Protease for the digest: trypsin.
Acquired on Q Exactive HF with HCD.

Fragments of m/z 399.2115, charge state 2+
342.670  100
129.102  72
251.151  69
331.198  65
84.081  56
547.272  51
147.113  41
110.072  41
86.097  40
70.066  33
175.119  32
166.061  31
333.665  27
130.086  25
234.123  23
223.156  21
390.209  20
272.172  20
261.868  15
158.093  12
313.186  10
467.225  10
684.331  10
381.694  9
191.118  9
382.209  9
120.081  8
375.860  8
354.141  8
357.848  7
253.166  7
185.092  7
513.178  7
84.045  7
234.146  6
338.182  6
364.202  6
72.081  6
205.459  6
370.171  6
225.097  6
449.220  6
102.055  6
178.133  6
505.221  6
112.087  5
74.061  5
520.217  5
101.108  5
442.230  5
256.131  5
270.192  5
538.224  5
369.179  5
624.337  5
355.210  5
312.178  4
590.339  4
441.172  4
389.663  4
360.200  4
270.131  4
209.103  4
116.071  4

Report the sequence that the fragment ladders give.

The precursor, m/z 399.2115 with charge state 2+, has neutral mass 796.408 Da.

y ladder (C-terminus first), start = water + proton (19.018):
y1 147.113: +128.095 = K
y2 234.146: +87.033 = S
y3 331.198: +97.052 = P
y5 547.272: +216.074 = maybe D + T, or E + S; order not shown
y6 684.331: +137.059 = H
Last y -> MH+ (whole peptide): 113.08 = L/I

b series, read from the N-terminus, starting from a proton (1.007):
b2 251.151: +250.144 = maybe H + L/I; order not shown
b3 338.182: +87.031 = S
b4 467.225: +129.043 = E
From: last b ion; to: whole peptide (MH+ - H2O); difference: 312.18 = an unread stretch

Match = LHSEPSK, mass (calc.) = 796.408 Da. These steps cannot tell L from I.

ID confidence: 95%
Marked peaks:
m/z 70.066: imm P
m/z 84.045: imm E-18
m/z 84.081: imm K-17
m/z 86.097: imm L/I
m/z 101.108: imm K
m/z 102.055: imm E
m/z 110.072: imm H
m/z 129.102: y1-18
m/z 130.086: y1-17
m/z 147.113: y1
m/z 185.092: int. PS
m/z 223.156: a2
m/z 225.097: int. HS
m/z 234.146: y2
m/z 251.151: b2
m/z 313.186: y3-18
m/z 331.198: y3
m/z 333.665: y6-18^2
m/z 338.182: b3
m/z 342.670: y6^2
m/z 354.141: int. HSE
m/z 390.209: p-18^2
m/z 442.230: y4-18
m/z 449.220: b4-18
m/z 467.225: b4
m/z 547.272: y5
m/z 684.331: y6